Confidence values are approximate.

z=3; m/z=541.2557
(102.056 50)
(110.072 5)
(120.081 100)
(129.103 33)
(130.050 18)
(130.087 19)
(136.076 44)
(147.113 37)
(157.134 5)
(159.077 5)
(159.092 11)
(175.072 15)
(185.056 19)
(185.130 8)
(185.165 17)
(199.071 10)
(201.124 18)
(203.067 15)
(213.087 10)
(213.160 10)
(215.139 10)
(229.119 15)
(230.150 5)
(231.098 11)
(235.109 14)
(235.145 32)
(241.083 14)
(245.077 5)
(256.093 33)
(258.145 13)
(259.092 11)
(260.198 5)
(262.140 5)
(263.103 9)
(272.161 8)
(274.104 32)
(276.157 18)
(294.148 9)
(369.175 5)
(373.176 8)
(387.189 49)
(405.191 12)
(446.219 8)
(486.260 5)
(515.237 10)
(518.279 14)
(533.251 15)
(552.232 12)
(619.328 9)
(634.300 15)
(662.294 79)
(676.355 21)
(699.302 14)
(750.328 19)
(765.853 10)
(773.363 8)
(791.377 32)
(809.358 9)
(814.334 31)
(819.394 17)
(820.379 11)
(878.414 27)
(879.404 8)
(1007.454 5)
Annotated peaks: 147.113 is y1 +K; 276.157 is y2 +E; 518.279 is y4 +LE; 619.328 is y5 +T; 676.355 is y6 +G; 791.377 is y7 +N(+0.98); 878.414 is y8 +S; 1007.454 is y9 +E; 203.067 is b2 +DS; 274.104 is b3 +A; 387.189 is b4 +L; 486.260 is b5 +V; 129.103 is y1-18; 130.087 is y1-17; 258.145 is y2-18; 773.363 is y7-18; 185.056 is b2-18; 256.093 is b3-18; 369.175 is b4-18; 175.072 is a2; 272.161 is internal SAL; 102.056 is immonium E
Proposed sequence: DSALVEESN(+0.98)GTLEEK
Estimated probability: 99%
Other contenders: none
Chemical formula: C66H108N16O31; Monoisotopic mass: 1620.7366 Da; Share of listed intensity explained: 41%; Cleavages seen: 12 of 14; Protein match: tRNA (adenine(58)-N(1))-methyltransferase non-catalytic subunit TRM6 (TRMT6, Q9UJA5); Residues: 281-295; Species: Homo sapiens; Observed mass: 1620.745 Da; Order not fixed by the main ion series: D1-S2, L12-E13

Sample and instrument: The specimen is from Homo sapiens. Conditions of this sample: material: colorectal tissue, microdissected cells (FFPE); clinical group: adenoma. The protease used was trypsin. The fragments were produced by HCD.